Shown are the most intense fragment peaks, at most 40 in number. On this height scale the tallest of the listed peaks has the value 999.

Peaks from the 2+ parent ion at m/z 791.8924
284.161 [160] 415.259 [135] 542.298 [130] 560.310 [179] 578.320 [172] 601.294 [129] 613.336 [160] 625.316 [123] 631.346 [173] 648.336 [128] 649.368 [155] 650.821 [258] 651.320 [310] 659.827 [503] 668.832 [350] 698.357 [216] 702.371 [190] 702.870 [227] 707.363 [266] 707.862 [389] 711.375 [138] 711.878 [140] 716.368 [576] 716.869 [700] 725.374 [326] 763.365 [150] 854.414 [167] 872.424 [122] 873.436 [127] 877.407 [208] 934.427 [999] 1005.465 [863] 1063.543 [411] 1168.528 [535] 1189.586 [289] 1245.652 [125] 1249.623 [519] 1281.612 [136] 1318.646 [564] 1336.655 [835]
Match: STILYAGNDKWSID (secure)
Modifications: none | Formula: C71H107N17O24 | Theoretical neutral mass: 1581.7675 Da | Mass error: +1.7 ppm | Bond coverage: 11 of 13 | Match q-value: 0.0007 | Source protein: Opioid-binding protein/cell adhesion molecule (OPCML, Q14982) | Position in protein: 72-85 | Precursor neutral mass: 1581.770 Da | Residues the ladder does not order: S1-I3
Explained peaks: b3-18 (284.16); b4 (415.26); b5-18 (560.31); b5 (578.32); b11^2 (625.32); b6-18 (631.35); y5 (648.34); b12-18^2 (659.83); b12^2 (668.83); b13-18^2 (716.37); b13-18^2 iso1 (716.87); b13^2 (725.37); y6 (763.37); y7 (877.41); y8 (934.43); y9 (1005.47); b10 (1063.54); y10 (1168.53); b11 (1249.62); y11 (1281.61); b12-18 (1318.65); b12 (1336.66)

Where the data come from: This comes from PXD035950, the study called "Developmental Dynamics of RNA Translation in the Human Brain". The sample analysed here came from Homo sapiens. Sample conditions: material: cerebral cortex; time: adult. The peptides result from digestion with trypsin. Instrument and fragmentation method: LTQ Orbitrap Velos, CID.